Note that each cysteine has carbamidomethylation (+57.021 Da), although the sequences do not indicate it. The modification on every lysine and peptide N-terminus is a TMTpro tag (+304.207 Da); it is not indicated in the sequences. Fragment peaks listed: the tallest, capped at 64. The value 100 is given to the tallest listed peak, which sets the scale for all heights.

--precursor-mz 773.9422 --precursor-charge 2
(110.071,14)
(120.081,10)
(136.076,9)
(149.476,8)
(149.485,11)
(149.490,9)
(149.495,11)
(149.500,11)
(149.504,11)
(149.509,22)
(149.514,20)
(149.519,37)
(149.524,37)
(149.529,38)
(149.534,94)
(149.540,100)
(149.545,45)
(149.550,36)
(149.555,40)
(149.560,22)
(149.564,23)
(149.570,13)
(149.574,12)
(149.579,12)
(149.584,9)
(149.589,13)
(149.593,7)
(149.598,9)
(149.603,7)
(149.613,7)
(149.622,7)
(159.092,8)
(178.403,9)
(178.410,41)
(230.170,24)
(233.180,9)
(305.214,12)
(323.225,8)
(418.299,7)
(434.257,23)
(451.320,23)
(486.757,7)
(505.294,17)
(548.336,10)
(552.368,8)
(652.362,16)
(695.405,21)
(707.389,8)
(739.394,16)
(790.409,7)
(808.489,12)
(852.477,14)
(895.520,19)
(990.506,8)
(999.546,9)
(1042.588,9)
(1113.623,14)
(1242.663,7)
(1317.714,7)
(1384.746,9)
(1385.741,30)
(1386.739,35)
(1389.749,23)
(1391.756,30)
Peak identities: 451.320 y1, 548.336 y2, 695.405 y3, 808.489 y4, 895.520 y5, 1042.588 y6, 1113.623 y7, 434.257 b1, 505.294 b2, 652.362 b3, 739.394 b4, 852.477 b5, 999.546 b6, 120.081 Imm-F, 305.214 cleaved tag
Sequence: EAFSLFD[-18.0106]K
Confidence in the match: probable, 90%
Modified residues: dehydration on D7; Formula: C61[13C]14H113N11[15N]4O19; Monoisotopic mass: 1545.8688 Da; Precursor mass error: +0.7 ppm; Matched intensity: 19%; Bond coverage: 7 of 7; Stretches of unproven order: none

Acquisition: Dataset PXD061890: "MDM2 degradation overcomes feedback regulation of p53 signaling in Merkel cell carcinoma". Species of origin: Homo sapiens. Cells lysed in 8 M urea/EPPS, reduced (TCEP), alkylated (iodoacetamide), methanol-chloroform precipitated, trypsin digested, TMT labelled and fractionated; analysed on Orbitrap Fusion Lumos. The digest was prepared with trypsin. Instrument used: Orbitrap Fusion Lumos. Fragmentation used: HCD.